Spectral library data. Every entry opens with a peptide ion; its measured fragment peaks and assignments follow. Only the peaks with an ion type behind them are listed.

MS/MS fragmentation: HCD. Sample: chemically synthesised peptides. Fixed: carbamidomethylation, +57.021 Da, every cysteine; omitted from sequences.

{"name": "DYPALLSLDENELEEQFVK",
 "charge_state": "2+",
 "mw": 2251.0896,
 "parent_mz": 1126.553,
 "masses": [147.113, 169.097, 246.181, 279.098, 282.181, 376.150, 393.249, 395.265, 447.187, 521.309, 532.277, 560.272, 645.360, 650.351, 673.355, 742.377, 760.388, 779.393, 855.461, 873.472, 892.478, 903.463, 978.502, 979.002, 987.507, 1021.521, 1117.547, 1135.564, 1264.607, 1361.626, 1379.633, 1492.717, 1579.749, 1692.833, 1805.919],
 "heights": [68, 105, 77, 71, 183, 115, 146, 137, 333, 120, 113, 568, 79, 151, 494, 171, 172, 147, 103, 68, 98, 52, 97, 174, 999, 70, 136, 170, 141, 51, 491, 257, 712, 331, 69],
 "assignment": ["y1", "internal PA", "y2", "b2", "internal PAL", "b3", "y3", "internal PALL", "b4", "y4", "a5", "b5", "a6", "y5", "b6", "b7-H2O", "b7", "y6", "b8-H2O", "b8", "y7", "y15++", "y17-H2O++", "y17-NH3++", "y17++", "y8", "b10", "y9", "y10", "y11-H2O", "y11", "y12", "y13", "y14", "y15"]}
Posterior probability: 99%